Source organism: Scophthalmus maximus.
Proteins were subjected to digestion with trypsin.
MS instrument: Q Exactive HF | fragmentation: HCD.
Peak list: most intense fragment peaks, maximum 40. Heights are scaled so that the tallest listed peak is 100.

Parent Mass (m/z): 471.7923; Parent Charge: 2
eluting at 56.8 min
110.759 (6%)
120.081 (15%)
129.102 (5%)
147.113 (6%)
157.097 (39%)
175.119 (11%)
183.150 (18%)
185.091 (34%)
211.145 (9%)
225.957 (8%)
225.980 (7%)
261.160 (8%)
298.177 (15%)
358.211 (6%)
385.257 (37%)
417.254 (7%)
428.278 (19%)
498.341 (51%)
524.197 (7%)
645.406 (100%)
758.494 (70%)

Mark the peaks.
| m/z | ion |
|---|---|
| 120.081 | F immonium |
| 157.097 | a2 |
| 175.119 | y1 |
| 183.150 | internal PL-CO |
| 185.091 | b2 |
| 211.145 | internal PL |
| 261.160 | internal LF |
| 298.177 | b3 |
| 358.211 | internal PLF |
| 385.257 | y3 |
| 428.278 | y7++ |
| 498.341 | y4 |
| 645.406 | y5 |
| 758.494 | y6 |

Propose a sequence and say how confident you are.
1) SPLFLPLR: 99%